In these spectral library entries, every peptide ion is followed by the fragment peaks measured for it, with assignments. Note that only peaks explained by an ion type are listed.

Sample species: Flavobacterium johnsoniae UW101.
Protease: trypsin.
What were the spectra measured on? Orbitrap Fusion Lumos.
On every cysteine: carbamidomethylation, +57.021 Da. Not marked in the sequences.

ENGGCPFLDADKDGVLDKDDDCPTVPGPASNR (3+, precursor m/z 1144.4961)
175.118 = 3 [y(1)]; 217.132 = 10 [int(PF-CO)]
226.118 = 2 [int(GPA)]; 244.128 = 3 [int(DK)]
245.127 = 6 [int(PF)]; 284.086 = 5 [b(3)-NH3]
341.107 = 8 [b(4)-NH3]; 358.134 = 7 [b(4)]
358.210 = 3 [int(PFL)]; 376.190 = 2 [y(3)]
473.237 = 10 [int(PFLD)]; 474.180 = 2 [int(DKDD)]
501.139 = 3 [b(5)-NH3]; 524.245 = 3 [int(PGPASN)]
544.280 = 6 [y(5)]; 601.302 = 8 [y(6)]
659.301 = 5 [int(PFLDAD)]; 680.342 = 2 [y(7)-H2O]
681.329 = 10 [y(7)-NH3]; 698.354 = 100 [y(7)]
797.421 = 8 [y(8)]; 898.469 = 4 [y(9)]
995.520 = 32 [y(10)]; 1155.551 = 14 [y(11)]
1221.552 = 2 [y(23)^2]; 1270.577 = 5 [y(12)]
1385.596 = 5 [y(13)]; 1500.629 = 6 [y(14)]
1628.720 = 3 [y(15)]; 1743.741 = 3 [y(16)]
Certainty: firm

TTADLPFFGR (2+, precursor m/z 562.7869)
120.080 = 9 [Imm-F]; 145.096 = 2 [int(TA-CO)]
158.091 = 3 [y(1)-NH3]; 173.091 = 4 [int(TA)]
175.106 = 26 [a(2)]; 175.117 = 10 [y(1)]
185.091 = 21 [b(2)-H2O]; 203.101 = 23 [b(2)]
217.132 = 19 [int(PF-CO)]; 232.139 = 4 [y(2)]
245.127 = 10 [int(PF)]; 256.128 = 7 [b(3)-H2O]
270.107 = 2 [int(TAD-H2O)]; 288.117 = 10 [int(TAD)]
300.153 = 2 [int(ADL)]; 312.167 = 6 [y(5)^2]
352.162 = 2 [int(FFG)]; 360.197 = 4 [y(6)-NH3^2]
362.180 = 4 [y(3)-NH3]; 371.154 = 6 [b(4)-H2O]
379.207 = 3 [y(3)]; 389.165 = 15 [b(4)]
392.195 = 4 [int(PFF)]; 526.274 = 8 [y(4)]
606.301 = 5 [y(5)-NH3]; 623.326 = 100 [y(5)]
736.409 = 48 [y(6)]; 851.436 = 25 [y(7)]
922.471 = 46 [y(8)]
Certainty: firm

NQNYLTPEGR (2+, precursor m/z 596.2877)
175.118 = 57 [y(1)]; 226.081 = 35 [b(2)-NH3]
232.139 = 21 [y(2)]; 243.108 = 65 [b(2)]
340.124 = 15 [b(3)-NH3]; 357.151 = 23 [b(3)]
441.211 = 21 [y(4)-NH3]; 458.233 = 84 [y(4)]
559.281 = 70 [y(5)]; 672.364 = 81 [y(6)]
835.425 = 68 [y(7)]; 932.448 = 23 [y(8)-NH3]
949.468 = 100 [y(8)]
Certainty: firm

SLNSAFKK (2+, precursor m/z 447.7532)
120.080 = 5 [Imm-F]; 129.101 = 39 [y(1)-H2O]
130.085 = 10 [y(1)-NH3]; 147.112 = 18 [y(1)]
173.127 = 100 [a(2)]; 201.122 = 13 [b(2)]
202.081 = 8 [int(NS)]; 255.108 = 5 [int(NSA-H2O)]
273.118 = 11 [int(NSA)]; 275.206 = 10 [y(2)]
276.169 = 12 [int(FK)]; 420.185 = 8 [int(NSAF)]
422.275 = 8 [y(3)]; 493.311 = 9 [y(4)]
580.341 = 14 [y(5)]; 677.361 = 10 [y(6)-NH3]
694.384 = 44 [y(6)]
Certainty: firm

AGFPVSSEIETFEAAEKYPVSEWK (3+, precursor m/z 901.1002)
159.091 = 21 [Imm-W]; 169.133 = 96 [int(PV-CO)]
197.128 = 40 [int(PV)]; 215.138 = 7 [int(EI-CO)]
217.081 = 9 [int(SE)]; 243.133 = 6 [int(EI)]
245.128 = 6 [int(FP)]; 266.148 = 10 [int(PVS-H2O)]
276.133 = 9 [b(3)]; 277.117 = 8 [int(FE)]
284.160 = 27 [int(PVS)]; 286.102 = 19 [int(SSE-H2O)]
304.113 = 15 [int(SSE)]; 333.191 = 44 [y(2)]
345.191 = 6 [a(4)]; 348.154 = 6 [int(FEA)]
373.185 = 6 [b(4)]; 378.164 = 5 [int(ETF)]
413.202 = 18 [int(PVSE)]; 417.196 = 8 [int(SSEI)]
444.222 = 6 [y(3)-H2O]; 449.201 = 5 [int(TFEA)]
500.233 = 21 [int(PVSSE)]; 549.264 = 29 [y(4)]
599.279 = 7 [int(PVSEW)]; 613.317 = 8 [int(PVSSEI)]
727.372 = 6 [y(6)-H2O]; 745.383 = 100 [y(6)]
842.906 = 5 [y(14)^2]; 890.435 = 5 [y(7)-H2O]
908.444 = 42 [y(7)]; 963.968 = 6 [y(16)^2]
1036.538 = 22 [y(8)]; 1115.526 = 13 [y(19)^2]
1116.024 = 24 [y(19)^2 M+1]; 1147.563 = 5 [y(9)-H2O]
1165.574 = 22 [y(9)]; 1236.616 = 21 [y(10)]
1307.652 = 25 [y(11)]; 1436.693 = 15 [y(12)]
1583.761 = 14 [y(13)]; 1684.806 = 13 [y(14)]
1813.842 = 7 [y(15)]; 1814.844 = 10 [y(15) M+1]
Certainty: firm

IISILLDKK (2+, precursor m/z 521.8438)
129.101 = 9 [y(1)-H2O]; 130.085 = 1 [y(1)-NH3]
147.112 = 3 [y(1)]; 173.128 = 6 [int(IS-CO)]
199.180 = 75 [a(2)]; 201.122 = 8 [int(IS)]
227.174 = 22 [b(2)]; 244.128 = 6 [int(DK)]
257.196 = 3 [y(2)-H2O]; 275.206 = 21 [y(2)]
296.195 = 9 [b(3)-H2O]; 314.206 = 23 [b(3)]
342.201 = 6 [int(LLD)]; 357.211 = 3 [int(LDK)]
372.222 = 1 [y(3)-H2O]; 390.233 = 10 [y(3)]
399.295 = 2 [a(4)]; 408.761 = 2 [y(7)^2]
409.279 = 4 [b(4)-H2O]; 427.289 = 6 [b(4)]
455.284 = 1 [int(ILLD)]; 465.303 = 3 [y(8)^2]
470.295 = 2 [int(LLDK)]; 485.307 = 1 [y(4)-H2O]
503.316 = 11 [y(4)]; 616.399 = 19 [y(5)]
729.483 = 9 [y(6)]; 798.503 = 4 [y(7)-H2O]
816.514 = 100 [y(7)]; 911.586 = 1 [y(8)-H2O]
929.597 = 13 [y(8)]
Certainty: firm